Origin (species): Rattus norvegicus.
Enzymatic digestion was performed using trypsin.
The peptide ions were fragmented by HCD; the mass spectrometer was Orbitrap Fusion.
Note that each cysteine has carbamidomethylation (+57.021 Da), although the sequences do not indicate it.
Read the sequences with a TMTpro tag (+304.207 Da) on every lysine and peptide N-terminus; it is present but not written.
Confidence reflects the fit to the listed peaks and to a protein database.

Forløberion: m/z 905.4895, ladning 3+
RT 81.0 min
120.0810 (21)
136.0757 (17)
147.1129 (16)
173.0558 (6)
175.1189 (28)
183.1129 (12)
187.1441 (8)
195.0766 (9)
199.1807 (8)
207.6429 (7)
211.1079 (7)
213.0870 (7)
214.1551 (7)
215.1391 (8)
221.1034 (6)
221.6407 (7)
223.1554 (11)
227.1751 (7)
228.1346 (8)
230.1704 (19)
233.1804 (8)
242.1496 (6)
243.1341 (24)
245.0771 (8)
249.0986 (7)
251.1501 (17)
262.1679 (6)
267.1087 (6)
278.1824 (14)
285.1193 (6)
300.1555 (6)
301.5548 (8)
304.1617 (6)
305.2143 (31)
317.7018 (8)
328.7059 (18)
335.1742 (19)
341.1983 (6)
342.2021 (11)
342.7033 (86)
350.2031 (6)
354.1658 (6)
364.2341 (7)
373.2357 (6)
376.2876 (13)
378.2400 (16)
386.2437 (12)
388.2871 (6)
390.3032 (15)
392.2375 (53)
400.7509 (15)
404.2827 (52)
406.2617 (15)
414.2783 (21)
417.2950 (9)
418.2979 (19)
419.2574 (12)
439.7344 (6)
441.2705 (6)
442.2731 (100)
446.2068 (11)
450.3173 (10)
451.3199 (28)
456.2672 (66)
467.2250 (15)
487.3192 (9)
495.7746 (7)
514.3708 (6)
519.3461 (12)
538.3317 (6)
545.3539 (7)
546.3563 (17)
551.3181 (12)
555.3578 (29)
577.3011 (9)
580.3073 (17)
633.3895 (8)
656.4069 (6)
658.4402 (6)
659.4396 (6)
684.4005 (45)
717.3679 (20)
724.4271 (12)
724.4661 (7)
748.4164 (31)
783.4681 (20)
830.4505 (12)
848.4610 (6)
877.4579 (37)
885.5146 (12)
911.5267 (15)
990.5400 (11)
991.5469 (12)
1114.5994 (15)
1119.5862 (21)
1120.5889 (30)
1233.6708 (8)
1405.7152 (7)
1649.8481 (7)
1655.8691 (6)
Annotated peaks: imm. Y 136.0757 | internal GD 173.0558 | y1 175.1189 | internal IL-CO 199.1807 | internal QI-CO 214.1551 | internal IE-CO 215.1391 | b1++ 221.6407 | internal LH-CO 223.1554 | internal IL 227.1751 | internal VQ 228.1346 | internal QI 242.1496 | internal IE 243.1341 | internal LH 251.1501 | b2++ 278.1824 | y2 304.1617 | intact tag 305.2143 | internal IEV 342.2021 | b3++ 342.7033 | internal ILH 364.2341 | b4++ 392.2375 | a1 414.2783 | b1 442.2731 | b5++ 456.2672 | y3 467.2250 | b2 555.3578 | y4 580.3073 | a3 656.4069 | b3 684.4005 | y5 717.3679 | b4 783.4681 | y6 830.4505 | b13-H2O++ 877.4579 | b5 911.5267 | b15-H2O++ 990.5400 | y9 1114.5994 | y11 1405.7152
Best candidate: HIEVQILGDQYGNILHLYER
Chance of being right: 99%
PTMs: only the fixed ones
Intensity explained: 52%
Bond coverage: 13 of 19
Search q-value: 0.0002